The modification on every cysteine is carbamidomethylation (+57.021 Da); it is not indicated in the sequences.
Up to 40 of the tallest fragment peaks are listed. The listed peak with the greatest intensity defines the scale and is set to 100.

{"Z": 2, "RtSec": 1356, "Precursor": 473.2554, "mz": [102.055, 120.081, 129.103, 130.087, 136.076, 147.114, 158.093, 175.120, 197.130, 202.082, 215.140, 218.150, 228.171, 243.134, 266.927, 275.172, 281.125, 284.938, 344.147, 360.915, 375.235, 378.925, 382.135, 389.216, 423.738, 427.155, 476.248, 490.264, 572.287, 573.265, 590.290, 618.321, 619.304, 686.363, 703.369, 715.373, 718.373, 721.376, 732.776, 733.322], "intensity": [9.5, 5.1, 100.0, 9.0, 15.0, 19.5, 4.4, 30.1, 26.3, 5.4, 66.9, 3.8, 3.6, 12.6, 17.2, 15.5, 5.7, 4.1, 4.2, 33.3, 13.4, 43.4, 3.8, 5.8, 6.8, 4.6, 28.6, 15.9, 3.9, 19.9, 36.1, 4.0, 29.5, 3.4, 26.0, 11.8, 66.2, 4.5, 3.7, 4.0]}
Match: ELLNSNGAK (very high)
Mods: none | Chemical formula: C39H68N12O15 | Precursor mass error: +3.7 ppm | Share of listed intensity explained: 49% | Bond coverage: 7 of 8 | Observed mass: 944.496 Da
Ion assignments:
147.114  y1
218.150  y2
275.172  y3
389.216  y4
476.248  y5
590.290  y6
703.369  y7
243.134  b2
129.103  y1-H2O
130.087  y1-NH3
572.287  y6-H2O
573.265  y6-NH3
102.055  a1
215.140  a2
Looks chimeric with: VKVEDISR (2+, m/z 473.27): y1 175.120, b2 228.171, y3 375.235, y4 490.264, y5 619.304, y6 718.373

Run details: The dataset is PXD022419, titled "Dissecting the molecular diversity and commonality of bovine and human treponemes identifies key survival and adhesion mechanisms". Recorded for this sample: material: cell pellet. Cleaved with trypsin. Acquired on Q Exactive.